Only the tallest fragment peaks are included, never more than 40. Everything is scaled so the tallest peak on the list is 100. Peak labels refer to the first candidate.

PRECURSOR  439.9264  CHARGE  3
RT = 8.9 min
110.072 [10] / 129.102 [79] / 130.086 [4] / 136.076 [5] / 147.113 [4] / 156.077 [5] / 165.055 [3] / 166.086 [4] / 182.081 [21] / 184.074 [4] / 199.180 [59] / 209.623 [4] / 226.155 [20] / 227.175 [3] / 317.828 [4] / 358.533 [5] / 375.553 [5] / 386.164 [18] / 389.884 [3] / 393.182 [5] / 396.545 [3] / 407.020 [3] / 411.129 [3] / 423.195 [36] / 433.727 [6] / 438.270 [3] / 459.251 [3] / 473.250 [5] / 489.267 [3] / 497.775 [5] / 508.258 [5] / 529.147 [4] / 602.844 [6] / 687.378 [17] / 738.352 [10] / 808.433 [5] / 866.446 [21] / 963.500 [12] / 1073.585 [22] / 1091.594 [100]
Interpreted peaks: 147.113 -> y1 +K, 508.258 -> y4 +SHH, 738.352 -> y6 +TE, 866.446 -> y7 +K, 433.727 -> y7++, 497.775 -> y8++ +K, 1091.594 -> y9 +P, 602.844 -> y10++ +L, 227.175 -> b2 +LL, 129.102 -> y1-H2O, 130.086 -> y1-NH3, 1073.585 -> y9-H2O, 199.180 -> a2, 226.155 -> int(PK), 110.072 -> immonium H
Peptide: LLPKKTESHHK
Reliability: firm
Modifications: none
Precursor error: +0.7 ppm
Matched intensity: 66%

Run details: The sample material stems from Homo sapiens. Experimental condition: material: lung tumor tissue; clinical group: non-small cell lung carcinoma; extract: MHC class I immunoprecipitation (W6/32), eluted peptides. Note that the peptides were measured with no protease digestion. Source instrument: orbitrap.